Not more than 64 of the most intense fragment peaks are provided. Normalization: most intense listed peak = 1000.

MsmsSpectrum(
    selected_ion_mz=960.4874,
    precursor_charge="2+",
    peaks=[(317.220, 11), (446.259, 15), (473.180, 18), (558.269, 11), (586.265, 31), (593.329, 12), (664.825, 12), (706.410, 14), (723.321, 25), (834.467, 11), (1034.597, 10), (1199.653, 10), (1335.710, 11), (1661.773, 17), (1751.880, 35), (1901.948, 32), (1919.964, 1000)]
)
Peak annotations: 317.22 = y(3) +GLK, 446.26 = y(4) +E, 593.33 = y(5) +F, 706.41 = y(6) +L, 834.47 = y(7) +Q, 1034.60 = y(9) +SL, 1751.88 = y(15), 473.18 = b(5), 586.27 = b(6) +L, 723.32 = b(7) +H, 558.27 = a(6), 1919.96 = precursor
Proposed sequence: PAC(cam)SGLHYSLQLFEGLK (0.90)
Mods: carbamidomethylation on C3
Precursor mass error: -0.5 ppm
Bond coverage: 10 of 16
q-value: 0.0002

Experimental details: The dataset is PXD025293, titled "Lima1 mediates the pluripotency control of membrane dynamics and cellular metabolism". Sample species: Mus musculus. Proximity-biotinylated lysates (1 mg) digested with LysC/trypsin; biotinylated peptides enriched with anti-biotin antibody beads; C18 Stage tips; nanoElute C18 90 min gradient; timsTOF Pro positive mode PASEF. Recorded for this sample: treatment: proximity-dependent biotinylation of Lima1 interactors; extract: anti-biotin antibody enrichment of biotinylated peptides. Protease for the digest: trypsin. Spectra from timsTOF Pro. Fragment peaks have been charge-reduced to 1+ wherever their charge could be determined.